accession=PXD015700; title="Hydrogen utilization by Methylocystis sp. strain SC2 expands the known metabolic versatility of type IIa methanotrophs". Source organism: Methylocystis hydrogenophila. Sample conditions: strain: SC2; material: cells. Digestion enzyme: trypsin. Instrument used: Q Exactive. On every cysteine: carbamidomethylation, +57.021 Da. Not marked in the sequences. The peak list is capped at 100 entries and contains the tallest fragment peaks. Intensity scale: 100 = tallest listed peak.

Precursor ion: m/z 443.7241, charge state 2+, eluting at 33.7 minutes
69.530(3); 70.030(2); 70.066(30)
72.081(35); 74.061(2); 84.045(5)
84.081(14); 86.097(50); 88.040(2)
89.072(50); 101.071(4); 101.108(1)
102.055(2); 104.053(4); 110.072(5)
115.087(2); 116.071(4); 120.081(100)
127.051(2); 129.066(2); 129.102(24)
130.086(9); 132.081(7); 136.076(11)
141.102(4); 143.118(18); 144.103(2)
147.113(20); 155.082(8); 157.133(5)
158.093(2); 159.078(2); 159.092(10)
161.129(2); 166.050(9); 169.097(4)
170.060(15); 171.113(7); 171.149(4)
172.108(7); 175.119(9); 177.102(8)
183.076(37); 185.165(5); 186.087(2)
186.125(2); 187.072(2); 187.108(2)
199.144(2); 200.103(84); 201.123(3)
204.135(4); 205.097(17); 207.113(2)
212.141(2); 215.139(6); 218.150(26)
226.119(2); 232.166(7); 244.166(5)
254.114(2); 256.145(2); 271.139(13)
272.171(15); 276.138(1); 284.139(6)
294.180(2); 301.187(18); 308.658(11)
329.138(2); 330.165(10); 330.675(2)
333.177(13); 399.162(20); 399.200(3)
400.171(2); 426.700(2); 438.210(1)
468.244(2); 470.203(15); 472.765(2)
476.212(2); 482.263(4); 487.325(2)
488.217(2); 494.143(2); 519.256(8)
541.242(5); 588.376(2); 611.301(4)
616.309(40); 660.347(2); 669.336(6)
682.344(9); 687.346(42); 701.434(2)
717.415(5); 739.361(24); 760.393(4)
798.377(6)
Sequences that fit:
#1 AQAPWDAK (0.99)
Monoisotopic mass: 885.4345 Da
Matched intensity: 42%
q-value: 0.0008
Assigned peaks: 70.066 = imm P, 84.045 = imm Q-NH3, 84.081 = imm K-NH3, 88.040 = imm D, 101.071 = imm Q, 101.108 = imm K, 129.102 = y1-H2O, 130.086 = y1-NH3, 147.113 = y1, 159.092 = imm W, 172.108 = a2, 183.076 = b2-NH3, 200.103 = b2, 201.123 = y2-NH3, 218.150 = y2, 254.114 = b3-NH3, 271.139 = b3, 308.658 = y5 2+, 333.177 = y3, 399.200 = y7-H2O 2+, 470.203 = int. APWD, 519.256 = y4, 616.309 = y5, 669.336 = y6-H2O, 687.346 = y6, 798.377 = y7-NH3